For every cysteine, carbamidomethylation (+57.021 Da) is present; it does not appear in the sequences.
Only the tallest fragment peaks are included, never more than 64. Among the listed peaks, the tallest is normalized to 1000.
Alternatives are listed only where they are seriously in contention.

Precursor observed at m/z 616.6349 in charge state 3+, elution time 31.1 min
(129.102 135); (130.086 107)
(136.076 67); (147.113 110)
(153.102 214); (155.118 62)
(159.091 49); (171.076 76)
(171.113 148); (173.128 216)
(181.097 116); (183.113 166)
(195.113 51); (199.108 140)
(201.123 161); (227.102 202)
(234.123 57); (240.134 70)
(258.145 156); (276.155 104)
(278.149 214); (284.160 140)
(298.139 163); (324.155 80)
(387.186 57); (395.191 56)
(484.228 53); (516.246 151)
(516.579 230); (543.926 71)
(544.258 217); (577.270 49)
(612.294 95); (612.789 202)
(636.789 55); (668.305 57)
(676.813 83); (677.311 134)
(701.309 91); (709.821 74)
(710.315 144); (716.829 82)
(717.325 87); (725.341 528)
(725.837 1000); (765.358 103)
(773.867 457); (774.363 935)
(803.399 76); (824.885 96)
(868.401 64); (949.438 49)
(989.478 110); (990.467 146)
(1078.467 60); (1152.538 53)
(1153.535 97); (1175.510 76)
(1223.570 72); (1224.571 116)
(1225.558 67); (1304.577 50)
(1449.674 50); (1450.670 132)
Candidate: ISTPPEAYWNREQEK, 99%
Formula: C82H122N22O27
Matched intensity: 44%
Bonds covered: 10 of 14
Protein match: N-acetyllactosaminide beta-1,3-N-acetylglucosaminyltransferase 2 (B3GNT2, Q9NY97)
Residues: 51-65
Peak annotations:
m/z 129.102: y1-H2O+
m/z 130.086: y1-NH3+
m/z 136.076: Imm-Y
m/z 147.113: y1+
m/z 159.091: Imm-W
m/z 173.128: a2+
m/z 183.113: b2-H2O+
m/z 201.123: b2+
m/z 258.145: y2-H2O+
m/z 276.155: y2+
m/z 284.160: b3-H2O+
m/z 298.139: int. PEA
m/z 324.155: int. PPE
m/z 387.186: y3-NH3+
m/z 395.191: int. PPEA
m/z 516.246: y12+++
m/z 516.579: y12+++ 13C
m/z 612.294: y9++
m/z 668.305: y10-NH3++
m/z 676.813: y10++
m/z 677.311: y10++ 13C
m/z 716.829: y11-NH3++
m/z 717.325: y11-NH3++ 13C
m/z 725.341: y11++
m/z 765.358: y12-NH3++
m/z 773.867: y12++
m/z 803.399: y6+
m/z 989.478: y7+
m/z 1152.538: y8+
m/z 1223.570: y9+
m/z 1449.674: y11+

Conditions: The sample analysed here came from Homo sapiens. The proteins were cleaved with trypsin. The data were collected using HCD fragmentation.